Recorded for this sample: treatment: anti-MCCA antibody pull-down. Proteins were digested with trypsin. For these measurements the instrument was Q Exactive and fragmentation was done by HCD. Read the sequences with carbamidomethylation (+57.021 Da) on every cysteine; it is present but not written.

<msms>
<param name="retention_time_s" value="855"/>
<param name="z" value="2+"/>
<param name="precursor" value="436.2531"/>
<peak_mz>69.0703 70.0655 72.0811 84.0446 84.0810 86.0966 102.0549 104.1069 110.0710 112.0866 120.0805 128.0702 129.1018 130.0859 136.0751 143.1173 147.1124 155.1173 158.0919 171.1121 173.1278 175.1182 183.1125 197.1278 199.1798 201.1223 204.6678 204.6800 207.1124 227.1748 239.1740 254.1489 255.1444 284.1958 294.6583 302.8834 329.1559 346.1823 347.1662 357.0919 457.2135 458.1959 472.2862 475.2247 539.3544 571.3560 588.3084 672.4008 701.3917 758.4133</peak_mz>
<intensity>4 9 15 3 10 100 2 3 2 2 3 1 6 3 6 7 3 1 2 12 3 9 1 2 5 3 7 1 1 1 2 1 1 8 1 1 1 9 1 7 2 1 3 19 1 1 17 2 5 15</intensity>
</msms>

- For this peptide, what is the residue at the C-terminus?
  R, that is, arginine.

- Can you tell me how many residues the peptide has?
  Peptide length = 8 residues.

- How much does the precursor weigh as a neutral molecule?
  870.492 Da; that is (m/z − 1.00728) times 2.

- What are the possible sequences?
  {"AVIIEGNR": 0.99}

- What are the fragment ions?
  m/z 72.0811: imm(V)
m/z 84.0446: imm(E-H2O)
m/z 86.0966: imm(L/I)
m/z 102.0549: imm(E)
m/z 112.0866: imm(R-NH3)
m/z 143.1173: a2
m/z 158.0919: y1-NH3
m/z 171.1121: b2
m/z 175.1182: y1
m/z 199.1798: II-CO internal
m/z 227.1748: II internal
m/z 284.1958: b3
m/z 294.6583: y5^2+
m/z 329.1559: y3-NH3
m/z 346.1823: y3
m/z 457.2135: y4-H2O
m/z 458.1959: y4-NH3
m/z 475.2247: y4
m/z 588.3084: y5
m/z 701.3917: y6

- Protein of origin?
  Ankyrin repeat domain-containing protein 27 (Ankrd27, C4TGC3), residues 72 to 79.

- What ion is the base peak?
  At m/z 86.0966 the ion is imm(L/I), which denotes the immonium ion of leucine or isoleucine.